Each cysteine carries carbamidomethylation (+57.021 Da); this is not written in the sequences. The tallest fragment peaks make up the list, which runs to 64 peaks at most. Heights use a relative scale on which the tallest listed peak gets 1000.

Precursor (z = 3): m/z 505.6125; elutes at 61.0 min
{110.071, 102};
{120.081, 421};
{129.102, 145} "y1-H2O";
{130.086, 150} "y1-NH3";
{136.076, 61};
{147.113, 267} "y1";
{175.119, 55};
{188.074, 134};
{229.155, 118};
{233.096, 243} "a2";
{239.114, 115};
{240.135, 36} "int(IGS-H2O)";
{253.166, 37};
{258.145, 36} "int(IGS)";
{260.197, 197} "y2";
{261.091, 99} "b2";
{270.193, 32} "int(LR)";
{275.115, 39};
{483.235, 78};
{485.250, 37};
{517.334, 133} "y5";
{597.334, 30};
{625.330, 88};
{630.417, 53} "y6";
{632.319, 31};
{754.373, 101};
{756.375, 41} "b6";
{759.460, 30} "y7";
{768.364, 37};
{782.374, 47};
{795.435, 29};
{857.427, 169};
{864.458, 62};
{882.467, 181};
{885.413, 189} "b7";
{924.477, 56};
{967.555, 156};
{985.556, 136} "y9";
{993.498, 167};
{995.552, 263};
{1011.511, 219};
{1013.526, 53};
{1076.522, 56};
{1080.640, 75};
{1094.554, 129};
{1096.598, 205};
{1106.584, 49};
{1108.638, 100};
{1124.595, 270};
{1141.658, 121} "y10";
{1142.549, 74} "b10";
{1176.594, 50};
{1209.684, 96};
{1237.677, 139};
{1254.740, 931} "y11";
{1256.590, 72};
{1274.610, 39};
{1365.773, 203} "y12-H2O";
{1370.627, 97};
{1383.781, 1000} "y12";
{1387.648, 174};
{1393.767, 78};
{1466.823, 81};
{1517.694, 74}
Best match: MELRPEEIGSIIK (confidence 99%)
Chemical formula: C66H115N17O21S
Monoisotopic mass: 1513.8174 Da
Precursor error: -1.1 ppm
Intensity explained: 47%
Precursor neutral mass: 1513.816 Da
Residues whose order the peaks leave open: P5-E6, G9-S10

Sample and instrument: Digestion protease: trypsin. What were the spectra measured on? Orbitrap Exploris 480.